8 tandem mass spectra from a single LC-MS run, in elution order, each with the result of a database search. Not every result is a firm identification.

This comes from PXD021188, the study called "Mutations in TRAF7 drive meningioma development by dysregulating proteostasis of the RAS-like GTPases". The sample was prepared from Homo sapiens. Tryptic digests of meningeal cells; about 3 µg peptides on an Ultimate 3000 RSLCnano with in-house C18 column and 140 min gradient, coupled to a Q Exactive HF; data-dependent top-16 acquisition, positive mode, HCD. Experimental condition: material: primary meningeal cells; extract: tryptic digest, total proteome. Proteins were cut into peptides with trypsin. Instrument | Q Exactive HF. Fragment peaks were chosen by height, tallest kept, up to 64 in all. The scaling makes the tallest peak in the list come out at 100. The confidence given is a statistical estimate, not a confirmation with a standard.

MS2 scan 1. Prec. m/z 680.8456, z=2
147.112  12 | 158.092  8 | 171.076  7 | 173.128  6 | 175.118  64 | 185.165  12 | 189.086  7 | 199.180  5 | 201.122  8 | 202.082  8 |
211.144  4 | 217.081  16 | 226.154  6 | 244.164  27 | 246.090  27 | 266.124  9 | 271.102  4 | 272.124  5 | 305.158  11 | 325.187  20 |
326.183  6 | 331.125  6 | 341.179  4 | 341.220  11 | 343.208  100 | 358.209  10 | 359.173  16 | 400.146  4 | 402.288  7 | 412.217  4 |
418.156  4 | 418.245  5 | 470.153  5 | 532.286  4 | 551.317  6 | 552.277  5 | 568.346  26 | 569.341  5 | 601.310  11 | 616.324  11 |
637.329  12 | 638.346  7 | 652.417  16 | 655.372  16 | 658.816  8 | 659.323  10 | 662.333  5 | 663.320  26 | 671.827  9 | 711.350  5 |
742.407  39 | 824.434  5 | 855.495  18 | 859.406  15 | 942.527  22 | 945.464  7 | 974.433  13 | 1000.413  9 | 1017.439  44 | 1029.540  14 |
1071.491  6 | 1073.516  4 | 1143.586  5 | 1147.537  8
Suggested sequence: TDNSSLSSPLNPK with an M+1 precursor 90%
Order not fixed by the main ion series: T1-D2, P9-L10
Fragment annotation:
- 147.112: y1
- 189.086: a2
- 217.081: b2
- 226.154: y2-H2O
- 244.164: y2
- 272.124: int SSP
- 325.187: int PLN
- 331.125: b3
- 341.179: y3-NH3
- 358.209: y3
- 400.146: b4-H2O
- 412.217: int SPLN
- 418.156: b4
- 551.317: y5-NH3
- 568.346: y5
- 638.346: y6-NH3
- 655.372: y6
- 671.827: precursor-NH3(2+)
- 742.407: y7
- 855.495: y8
- 942.527: y9
- 1029.540: y10
- 1143.586: y11

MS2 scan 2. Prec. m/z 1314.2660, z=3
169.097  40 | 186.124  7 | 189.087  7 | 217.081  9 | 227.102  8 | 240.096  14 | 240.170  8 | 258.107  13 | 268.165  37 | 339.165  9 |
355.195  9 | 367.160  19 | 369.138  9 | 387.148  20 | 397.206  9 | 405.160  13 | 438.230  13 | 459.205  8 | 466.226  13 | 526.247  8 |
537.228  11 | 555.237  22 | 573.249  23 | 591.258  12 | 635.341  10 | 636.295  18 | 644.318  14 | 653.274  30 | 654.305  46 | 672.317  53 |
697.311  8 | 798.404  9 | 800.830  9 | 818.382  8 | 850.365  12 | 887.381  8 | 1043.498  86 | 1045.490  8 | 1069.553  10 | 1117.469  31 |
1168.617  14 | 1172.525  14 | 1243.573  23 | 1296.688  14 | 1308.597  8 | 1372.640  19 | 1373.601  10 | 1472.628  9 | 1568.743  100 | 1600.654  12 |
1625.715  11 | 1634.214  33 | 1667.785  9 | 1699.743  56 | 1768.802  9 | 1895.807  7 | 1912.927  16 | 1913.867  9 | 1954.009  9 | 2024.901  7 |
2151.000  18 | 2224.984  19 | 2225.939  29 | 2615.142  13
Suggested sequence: no reliable match

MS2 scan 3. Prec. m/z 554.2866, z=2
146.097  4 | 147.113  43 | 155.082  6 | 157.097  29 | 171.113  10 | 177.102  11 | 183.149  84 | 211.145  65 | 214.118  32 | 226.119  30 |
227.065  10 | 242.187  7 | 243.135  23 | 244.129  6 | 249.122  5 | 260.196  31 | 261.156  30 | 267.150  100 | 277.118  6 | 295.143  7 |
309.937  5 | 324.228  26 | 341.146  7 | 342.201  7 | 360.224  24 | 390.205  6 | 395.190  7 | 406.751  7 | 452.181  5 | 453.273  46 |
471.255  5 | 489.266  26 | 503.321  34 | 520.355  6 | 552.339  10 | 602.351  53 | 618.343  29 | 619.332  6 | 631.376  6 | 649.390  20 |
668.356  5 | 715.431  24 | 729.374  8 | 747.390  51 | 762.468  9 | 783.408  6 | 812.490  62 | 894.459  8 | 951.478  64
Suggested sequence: GVGFGLVDSEK 70%
Fragment annotation:
- 147.113: y1
- 157.097: b2
- 214.118: b3
- 729.374: y7-H2O
- 747.390: y7
- 894.459: y8
- 951.478: y9
Apparently also in the isolation window: FFPLIEVNK [z=2] - y2 261.156, b2 295.143, y3 360.224, y4 489.266, y5 602.351, y6 715.431, y7 812.490

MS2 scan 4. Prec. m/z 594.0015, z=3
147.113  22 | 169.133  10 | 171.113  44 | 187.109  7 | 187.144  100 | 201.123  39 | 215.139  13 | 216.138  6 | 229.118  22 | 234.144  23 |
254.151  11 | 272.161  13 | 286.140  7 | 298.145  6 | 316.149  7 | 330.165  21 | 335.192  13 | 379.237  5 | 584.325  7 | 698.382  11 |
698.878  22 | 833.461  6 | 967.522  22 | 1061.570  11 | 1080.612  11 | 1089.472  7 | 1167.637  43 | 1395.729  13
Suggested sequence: no reliable match

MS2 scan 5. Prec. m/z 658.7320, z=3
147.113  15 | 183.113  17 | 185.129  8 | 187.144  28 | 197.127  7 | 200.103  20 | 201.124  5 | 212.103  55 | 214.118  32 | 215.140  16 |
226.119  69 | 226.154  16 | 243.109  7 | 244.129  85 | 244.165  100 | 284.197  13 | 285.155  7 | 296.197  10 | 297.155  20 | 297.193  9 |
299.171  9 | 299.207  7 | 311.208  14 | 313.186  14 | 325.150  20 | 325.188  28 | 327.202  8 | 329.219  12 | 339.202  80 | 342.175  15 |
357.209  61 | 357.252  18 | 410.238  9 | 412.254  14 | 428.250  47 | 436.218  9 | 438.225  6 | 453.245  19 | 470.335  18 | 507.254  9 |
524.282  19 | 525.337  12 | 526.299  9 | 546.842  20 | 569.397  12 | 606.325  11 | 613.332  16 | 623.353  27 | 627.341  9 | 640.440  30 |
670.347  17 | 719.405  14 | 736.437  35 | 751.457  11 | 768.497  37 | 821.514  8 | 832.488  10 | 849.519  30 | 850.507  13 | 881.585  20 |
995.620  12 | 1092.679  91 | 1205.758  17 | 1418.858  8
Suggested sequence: unknown

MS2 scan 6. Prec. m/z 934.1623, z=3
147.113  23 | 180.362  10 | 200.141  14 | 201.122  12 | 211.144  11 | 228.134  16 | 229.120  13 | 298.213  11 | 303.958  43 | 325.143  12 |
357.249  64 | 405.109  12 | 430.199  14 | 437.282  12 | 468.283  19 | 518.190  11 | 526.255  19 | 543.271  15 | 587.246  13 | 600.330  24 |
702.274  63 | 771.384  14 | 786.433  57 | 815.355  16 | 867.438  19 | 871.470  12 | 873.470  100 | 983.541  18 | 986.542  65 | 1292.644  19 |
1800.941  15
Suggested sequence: unidentified

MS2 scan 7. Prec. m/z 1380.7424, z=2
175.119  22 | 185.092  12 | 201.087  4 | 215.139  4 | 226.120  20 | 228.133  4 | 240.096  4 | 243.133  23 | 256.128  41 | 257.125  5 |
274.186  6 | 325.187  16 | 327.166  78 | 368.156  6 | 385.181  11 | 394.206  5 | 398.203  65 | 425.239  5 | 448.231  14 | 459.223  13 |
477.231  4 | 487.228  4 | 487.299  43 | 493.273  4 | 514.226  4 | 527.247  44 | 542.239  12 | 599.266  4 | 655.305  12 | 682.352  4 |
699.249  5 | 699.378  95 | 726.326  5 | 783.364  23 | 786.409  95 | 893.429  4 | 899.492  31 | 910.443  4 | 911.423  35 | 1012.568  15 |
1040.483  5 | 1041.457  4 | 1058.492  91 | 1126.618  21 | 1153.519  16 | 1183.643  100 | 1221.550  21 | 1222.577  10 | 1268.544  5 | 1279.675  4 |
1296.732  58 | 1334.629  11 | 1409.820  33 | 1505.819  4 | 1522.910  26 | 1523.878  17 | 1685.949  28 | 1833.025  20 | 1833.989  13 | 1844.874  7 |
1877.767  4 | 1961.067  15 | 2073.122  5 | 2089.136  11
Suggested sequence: no confident match

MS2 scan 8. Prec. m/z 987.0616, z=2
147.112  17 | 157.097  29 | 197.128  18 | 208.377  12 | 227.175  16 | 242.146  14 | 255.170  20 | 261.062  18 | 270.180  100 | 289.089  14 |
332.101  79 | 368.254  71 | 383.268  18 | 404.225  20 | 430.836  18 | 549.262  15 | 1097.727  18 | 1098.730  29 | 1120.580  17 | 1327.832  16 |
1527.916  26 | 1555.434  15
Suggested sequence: unidentified